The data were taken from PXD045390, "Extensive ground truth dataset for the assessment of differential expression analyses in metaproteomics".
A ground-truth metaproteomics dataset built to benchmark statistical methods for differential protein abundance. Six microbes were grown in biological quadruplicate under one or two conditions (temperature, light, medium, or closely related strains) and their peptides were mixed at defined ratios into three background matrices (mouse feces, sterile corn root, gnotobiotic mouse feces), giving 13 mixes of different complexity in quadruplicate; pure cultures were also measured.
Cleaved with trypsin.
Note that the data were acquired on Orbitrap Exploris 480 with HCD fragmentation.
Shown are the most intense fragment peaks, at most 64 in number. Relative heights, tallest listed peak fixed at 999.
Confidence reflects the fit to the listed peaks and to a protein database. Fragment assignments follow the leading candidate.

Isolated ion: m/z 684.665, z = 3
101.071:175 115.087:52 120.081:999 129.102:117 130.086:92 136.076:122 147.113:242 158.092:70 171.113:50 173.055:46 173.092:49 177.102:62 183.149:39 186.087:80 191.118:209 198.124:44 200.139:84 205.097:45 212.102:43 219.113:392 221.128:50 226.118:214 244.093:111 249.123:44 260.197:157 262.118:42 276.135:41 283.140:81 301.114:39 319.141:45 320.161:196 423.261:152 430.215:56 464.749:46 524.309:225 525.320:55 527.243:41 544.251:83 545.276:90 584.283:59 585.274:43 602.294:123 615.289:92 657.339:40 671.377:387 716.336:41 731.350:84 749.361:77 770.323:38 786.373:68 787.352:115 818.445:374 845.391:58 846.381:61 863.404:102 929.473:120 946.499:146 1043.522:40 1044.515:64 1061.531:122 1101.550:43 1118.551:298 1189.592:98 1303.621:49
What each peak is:
147.113  y1 +K
260.197  y2 +L
423.261  y3 +Y
524.309  y4 +T
671.377  y5 +F
818.445  y6 +F
946.499  y7 +Q
1061.531  y8 +D
1118.551  y9 +G
1189.592  y10 +A
1303.621  y11 +N
219.113  b2 +FA
320.161  b3 +T
545.276  b5 +PQ
602.294  b6 +G
749.361  b7 +F
863.404  b8 +N
129.102  y1-H2O
130.086  y1-NH3
929.473  y7-NH3
464.749  y7-H2O++
1043.522  y8-H2O
584.283  b6-H2O
731.350  b7-H2O
845.391  b8-H2O
846.381  b8-NH3
191.118  a2
158.092  internal QG-CO
173.055  internal GD
173.092  internal AT
177.102  internal GF-CO
186.087  internal QG
198.124  internal PQ-CO
205.097  internal GF
221.128  internal FT-CO
226.118  internal PQ
244.093  internal DQ
249.123  internal FT
262.118  internal FN
276.135  internal QF
283.140  internal PQG
301.114  internal GDQ
319.141  internal GFN
544.251  internal PQGFN
615.289  internal PQGFNA
101.071  imm(Q)
120.081  imm(F)
136.076  imm(Y)
Ranking:
* FATPQGFNAGDQFFTYLK (high)
Calculated monoisotopic mass: 2050.9789 Da
Share of listed intensity explained: 88%
Cleavages seen: 15 of 17
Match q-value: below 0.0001
Measured neutral mass: 2050.973 Da
Residues whose order the peaks leave open: F1-A2, P4-Q5